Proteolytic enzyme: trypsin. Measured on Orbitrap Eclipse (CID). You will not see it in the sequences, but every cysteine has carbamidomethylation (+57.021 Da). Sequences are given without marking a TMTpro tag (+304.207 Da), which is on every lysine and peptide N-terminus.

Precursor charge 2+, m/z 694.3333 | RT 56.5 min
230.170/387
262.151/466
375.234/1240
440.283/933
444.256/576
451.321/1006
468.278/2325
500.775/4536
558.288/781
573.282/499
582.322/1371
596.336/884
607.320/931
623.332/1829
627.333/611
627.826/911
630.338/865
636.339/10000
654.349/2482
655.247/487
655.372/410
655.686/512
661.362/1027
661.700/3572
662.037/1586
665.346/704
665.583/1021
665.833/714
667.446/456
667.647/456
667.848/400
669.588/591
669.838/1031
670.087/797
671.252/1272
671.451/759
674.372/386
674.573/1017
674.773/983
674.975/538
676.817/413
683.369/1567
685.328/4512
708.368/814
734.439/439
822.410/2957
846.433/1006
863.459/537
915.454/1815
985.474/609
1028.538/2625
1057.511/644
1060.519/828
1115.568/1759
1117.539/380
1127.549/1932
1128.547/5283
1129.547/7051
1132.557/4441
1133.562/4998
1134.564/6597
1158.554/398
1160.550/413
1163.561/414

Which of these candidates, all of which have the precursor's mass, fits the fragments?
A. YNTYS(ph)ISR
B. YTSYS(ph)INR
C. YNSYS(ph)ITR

A. Matched b and y ions by option: 6 for A, 1 for B and 2 for C.

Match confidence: 98%
Fragment ions:
262.151 y2
375.234 y3
440.283 a1
444.256 y4-98
468.278 b1
582.322 b2
607.320 y5-98
655.372 a3
683.369 b3
685.328 precursor-18(2+)
708.368 y6-98
822.410 y7-98
846.433 b4
915.454 b5-98
1028.538 b6-98
1115.568 b7-98